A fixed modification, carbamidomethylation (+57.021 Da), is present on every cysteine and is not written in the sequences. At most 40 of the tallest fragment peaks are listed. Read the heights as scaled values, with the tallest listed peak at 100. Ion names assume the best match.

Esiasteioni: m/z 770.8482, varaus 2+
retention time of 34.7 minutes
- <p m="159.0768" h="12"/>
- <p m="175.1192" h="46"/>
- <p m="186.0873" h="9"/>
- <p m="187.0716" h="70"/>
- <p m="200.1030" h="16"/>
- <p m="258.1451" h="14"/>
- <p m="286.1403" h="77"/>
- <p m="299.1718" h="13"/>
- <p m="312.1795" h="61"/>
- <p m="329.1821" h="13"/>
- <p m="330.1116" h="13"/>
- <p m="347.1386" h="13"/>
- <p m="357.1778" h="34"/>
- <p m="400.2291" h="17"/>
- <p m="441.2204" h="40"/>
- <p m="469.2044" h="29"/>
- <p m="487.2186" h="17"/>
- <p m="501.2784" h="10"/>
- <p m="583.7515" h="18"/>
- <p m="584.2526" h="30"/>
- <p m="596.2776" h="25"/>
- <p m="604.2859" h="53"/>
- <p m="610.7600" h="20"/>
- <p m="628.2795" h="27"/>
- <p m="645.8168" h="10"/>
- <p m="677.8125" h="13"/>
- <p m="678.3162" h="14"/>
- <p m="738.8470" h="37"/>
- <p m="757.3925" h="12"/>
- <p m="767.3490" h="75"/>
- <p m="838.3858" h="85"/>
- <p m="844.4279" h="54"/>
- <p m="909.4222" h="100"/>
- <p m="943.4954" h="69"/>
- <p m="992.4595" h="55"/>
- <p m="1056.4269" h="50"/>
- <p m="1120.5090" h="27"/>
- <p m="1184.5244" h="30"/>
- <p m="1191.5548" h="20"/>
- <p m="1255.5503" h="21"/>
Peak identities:
ion	m/z
y1 +R	175.1192
y2 +H	312.1795
y3 +E	441.2204
y4 +Y	604.2859
y5 +Y	767.3490
y6 +A	838.3858
y7 +A	909.4222
y9 +QM(+15.99)	1184.5244
y10 +A	1255.5503
y10^2	628.2795
y11^2 +V	677.8125
b2 +GE	187.0716
b3 +V	286.1403
b4 +A	357.1778
y8-64	992.4595
y9-18^2	583.7515
y9-17^2	584.2526
y10-64	1191.5548
y10-64^2	596.2776
y11-64^2	645.8168
a2	159.0768
a3	258.1451
a4	329.1821
precursor-64^2	738.8470
AQ internal	200.1030
VAQ internal	299.1718
AQM(+15.99) internal	347.1386
y11^2 M+1	678.3162
Best match: GEVAQM(+15.99)AAYYEHR
Match confidence: near certain, 99%
Modifications: oxidation on M6
Chemical formula: C66H97N19O22S
Monoisotopic mass: 1539.6776 Da
Cleavages seen: 10 of 12
Source protein: Replication factor C subunit 3 (RFC3, P40938)
Taxon: Homo sapiens

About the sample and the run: The sample analysed here came from Homo sapiens. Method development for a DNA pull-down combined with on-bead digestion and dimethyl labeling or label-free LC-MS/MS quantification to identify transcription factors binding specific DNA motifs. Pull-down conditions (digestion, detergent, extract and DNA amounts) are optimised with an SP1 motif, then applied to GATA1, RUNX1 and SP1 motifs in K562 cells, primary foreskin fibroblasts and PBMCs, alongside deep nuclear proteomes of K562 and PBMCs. Experimental condition: method: label-free. Peptides were produced with trypsin as the protease. Ion dissociation was performed by HCD.